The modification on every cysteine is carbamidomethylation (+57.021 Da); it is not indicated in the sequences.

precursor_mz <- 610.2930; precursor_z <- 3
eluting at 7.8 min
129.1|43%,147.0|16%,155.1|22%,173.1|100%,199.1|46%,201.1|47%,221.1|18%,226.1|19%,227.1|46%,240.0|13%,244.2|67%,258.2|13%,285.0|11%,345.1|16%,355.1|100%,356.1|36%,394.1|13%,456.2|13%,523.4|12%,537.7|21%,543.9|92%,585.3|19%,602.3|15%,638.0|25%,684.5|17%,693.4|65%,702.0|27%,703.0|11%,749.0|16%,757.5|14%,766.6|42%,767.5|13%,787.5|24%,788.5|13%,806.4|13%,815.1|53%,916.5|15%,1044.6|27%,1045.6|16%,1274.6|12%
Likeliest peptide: AEPEQTEGAEGKQETPK
Confidence in the match: 99%
Elemental formula: C75H121N21O32
Calculated monoisotopic mass: 1827.8487 Da
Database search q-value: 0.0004
Source protein: Brain abundant membrane attached signal protein 1 (BASP1, A0A8D0PSH7)
Observed mass: 1827.857 Da
Order not fixed by the main ion series: A1-E2, T6-E7, G8-A9, G11-K12, Q13-E14
Peak annotations: 129.1 y1-H2O, 147.0 y1, 173.1 a2, 201.1 b2, 226.1 y2-H2O, 227.1 y2-NH3, 244.2 y2, 345.1 y3, 394.1 y7^2, 456.2 y4-H2O, 543.9 y15^3, 585.3 y5-NH3, 602.3 y5, 638.0 y12^2, 702.0 y13^2, 766.6 y14^2, 787.5 y7, 788.5 y7 M+1, 806.4 y15-NH3^2 or y15-H2O^2, 815.1 y15^2, 916.5 y8, 1044.6 y10, 1045.6 y10 M+1, 1274.6 y12

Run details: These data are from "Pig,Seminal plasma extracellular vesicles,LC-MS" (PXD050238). Sampled organism(s): Sus scrofa domesticus. Conditions of this sample: strain: Yorkshire; material: seminal plasma extracellular vesicles; extract: ultracentrifugation-isolated vesicles, urea lysis, FASP trypsin digest. Cleaved with trypsin. Spectra from Orbitrap Fusion, fragmentation method HCD. MS2 resolution: low (0.5 m/z tolerance).